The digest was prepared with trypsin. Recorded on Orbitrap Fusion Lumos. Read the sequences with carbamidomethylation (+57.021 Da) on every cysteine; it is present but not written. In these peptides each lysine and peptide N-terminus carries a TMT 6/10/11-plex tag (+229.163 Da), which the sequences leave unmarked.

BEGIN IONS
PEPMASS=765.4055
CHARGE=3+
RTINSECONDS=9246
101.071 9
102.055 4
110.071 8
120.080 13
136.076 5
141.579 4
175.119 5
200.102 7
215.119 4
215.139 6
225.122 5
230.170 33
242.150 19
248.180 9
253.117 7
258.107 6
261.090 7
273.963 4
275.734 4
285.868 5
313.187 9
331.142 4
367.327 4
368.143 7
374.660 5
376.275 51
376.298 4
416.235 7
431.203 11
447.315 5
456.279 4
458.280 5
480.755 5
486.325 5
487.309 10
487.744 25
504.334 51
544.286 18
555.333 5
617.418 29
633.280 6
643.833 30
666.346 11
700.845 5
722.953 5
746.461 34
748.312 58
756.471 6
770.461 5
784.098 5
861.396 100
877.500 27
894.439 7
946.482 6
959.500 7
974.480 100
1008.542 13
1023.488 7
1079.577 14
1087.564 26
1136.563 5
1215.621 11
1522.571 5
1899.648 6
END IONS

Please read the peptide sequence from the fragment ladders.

The neutral mass calculated from the precursor m/z 765.4055 and charge 3+ is 2293.195 Da.

Take water plus a proton (19.018) as the start and read the y series from the C-terminus:
y1 376.275: +357.257 = K(+229.16)
y2 504.334: +128.059 = Q
y3 617.418: +113.084 = L/I
y4 746.461: +129.043 = E
y5 877.500: +131.039 = M
y6 1008.542: +131.042 = M
y7 1079.577: +71.035 = A
Spacing between the final y ion and MH+: 1214.62 = a stretch of undetermined residues

Take a proton (1.007) as the start and read the b series from the N-terminus:
b? 633.280: +632.273 = a stretch of undetermined residues
b? 748.312: +115.032 = D
b? 861.396: +113.084 = L/I
b? 974.480: +113.084 = L/I
b? 1087.564: +113.084 = L/I
b? 1215.621: +128.057 = Q

Reading, N- to C-terminus: <gap 632.273>DLLLQAMMELQK (unresolved stretches are given as masses). Each L may be isoleucine.

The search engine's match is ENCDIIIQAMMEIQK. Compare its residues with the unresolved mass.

The gap of 632.273 is (+229.16)-ENC(+57.02), calculated 632.279.
The whole peptide comes to 2293.189 Da, against 2293.195 measured.

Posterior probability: 0.99
Fragment matches:
* 101.071 = imm. Q
* 102.055 = imm. E
* 200.102 = QA internal
* 230.170 = tag ion
* 242.150 = IQ internal
* 261.090 = ME internal
* 313.187 = IQA internal
* 331.142 = QAM internal
* 376.275 = y1
* 486.325 = y2-H2O
* 487.309 = y2-NH3
* 504.334 = y2
* 617.418 = y3
* 633.280 = b3
* 746.461 = y4
* 748.312 = b4
* 861.396 = b5
* 877.500 = y5
* 946.482 = a6
* 959.500 = y14-H2O++
* 974.480 = b6
* 1008.542 = y6
* 1079.577 = y7
* 1087.564 = b7
* 1215.621 = b8